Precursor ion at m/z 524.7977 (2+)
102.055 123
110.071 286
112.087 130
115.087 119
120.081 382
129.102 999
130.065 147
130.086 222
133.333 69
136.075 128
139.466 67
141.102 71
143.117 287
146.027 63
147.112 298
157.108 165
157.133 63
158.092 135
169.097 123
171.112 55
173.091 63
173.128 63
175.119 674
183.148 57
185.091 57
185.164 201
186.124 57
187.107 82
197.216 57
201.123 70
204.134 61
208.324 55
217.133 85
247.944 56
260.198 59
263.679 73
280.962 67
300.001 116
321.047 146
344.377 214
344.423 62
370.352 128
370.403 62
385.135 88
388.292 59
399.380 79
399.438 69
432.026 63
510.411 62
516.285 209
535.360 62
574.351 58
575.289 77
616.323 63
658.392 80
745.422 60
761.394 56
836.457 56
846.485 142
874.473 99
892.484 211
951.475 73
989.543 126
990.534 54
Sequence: RFSPSVSLR
Match probability: 99%
Mods: none | Chemical formula: C46H77N15O13 | Monoisotopic mass: 1047.5825 Da | Precursor mass error: -1.6 ppm | Explained intensity: 29% | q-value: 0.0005 | Precursor neutral mass: 1047.581 Da | Peptide ends: one end was not made by the enzyme
Labelled peaks: 175.119 (y1), 120.081 (immonium F), 892.484 (y8), 516.285 (prec-NH3++), 157.108 (y1-H2O), 846.485 (a8), 158.092 (y1-NH3), 112.087 (immonium R-NH3), 874.473 (b8), 658.392 (y6), 575.289 (b5), 745.422 (y7), 761.394 (b7)

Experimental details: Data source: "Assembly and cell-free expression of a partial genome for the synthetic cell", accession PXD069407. The sample: material: cell-free expression reaction (PURE system); time: 16 h at 37 °C; extract: tryptic digest. The protease used was trypsin. Spectrometer: Q Exactive.